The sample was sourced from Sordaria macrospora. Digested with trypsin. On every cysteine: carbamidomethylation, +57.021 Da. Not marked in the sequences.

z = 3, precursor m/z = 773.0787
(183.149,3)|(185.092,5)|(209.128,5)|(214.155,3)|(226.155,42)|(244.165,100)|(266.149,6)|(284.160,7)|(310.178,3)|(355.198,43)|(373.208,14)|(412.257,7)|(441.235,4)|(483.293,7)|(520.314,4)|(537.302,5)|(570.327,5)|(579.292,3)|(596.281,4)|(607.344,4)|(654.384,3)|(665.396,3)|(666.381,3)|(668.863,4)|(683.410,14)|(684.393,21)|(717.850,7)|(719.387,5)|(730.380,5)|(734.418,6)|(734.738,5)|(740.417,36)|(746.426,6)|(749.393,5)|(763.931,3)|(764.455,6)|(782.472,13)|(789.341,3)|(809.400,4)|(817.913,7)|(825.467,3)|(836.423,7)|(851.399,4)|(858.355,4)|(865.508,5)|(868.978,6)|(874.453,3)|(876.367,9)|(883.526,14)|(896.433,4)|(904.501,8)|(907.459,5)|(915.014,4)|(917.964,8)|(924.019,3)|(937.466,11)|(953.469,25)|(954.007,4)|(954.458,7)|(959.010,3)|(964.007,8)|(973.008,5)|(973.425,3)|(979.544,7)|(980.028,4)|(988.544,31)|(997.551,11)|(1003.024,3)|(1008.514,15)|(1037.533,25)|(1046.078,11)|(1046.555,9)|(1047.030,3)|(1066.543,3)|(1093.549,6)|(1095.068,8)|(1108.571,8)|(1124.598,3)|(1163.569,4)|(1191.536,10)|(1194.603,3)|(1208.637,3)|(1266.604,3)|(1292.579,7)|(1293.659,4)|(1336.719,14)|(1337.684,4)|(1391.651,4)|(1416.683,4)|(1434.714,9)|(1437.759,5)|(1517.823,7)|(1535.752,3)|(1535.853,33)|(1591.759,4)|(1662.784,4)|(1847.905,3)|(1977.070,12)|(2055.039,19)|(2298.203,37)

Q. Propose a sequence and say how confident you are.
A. KPSVASIVTPASATRS[Phospho]PTIEPK (90%)

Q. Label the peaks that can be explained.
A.
int(PS) 185.09
b2-NH3 209.13
b2 226.16
y2 244.17
int(PSV-H2O) 266.15
int(PSV) 284.16
y3-H2O 355.20
y3 373.21
b4 412.26
int(PTIE) 441.24
b5 483.29
b6 570.33
b7-H2O 665.40
b7-NH3 666.38
y13-H3PO4 2+ 668.86
b7 683.41
y6 684.39
y13 2+ 717.85
y14-H3PO4 2+ 719.39
y21 3+ 730.38
precursor-H3PO4 3+ 740.42
b8 782.47
y15-NH3 2+ 809.40
y15 2+ 817.91
y16-H3PO4 2+ 825.47
y7 851.40
b9-H2O 865.51
y17-H3PO4 2+ 868.98
y16 2+ 874.45
b9 883.53
y18-H3PO4 2+ 904.50
b18-H2O 2+ 907.46
y17 2+ 917.96
b19-H3PO4 2+ 924.02
b19-H2O 2+ 964.01
b19 2+ 973.01
b20-H3PO4 2+ 988.54
y20-H3PO4 2+ 997.55
y19 2+ 1003.02
b20 2+ 1037.53
y21-H3PO4 2+ 1046.08
y21 2+ 1095.07
y11 1266.60
y13-H3PO4 1336.72
y13-H2O 1416.68
y13 1434.71
y14-H3PO4 1437.76
y14 1535.75
b16-H3PO4 1535.85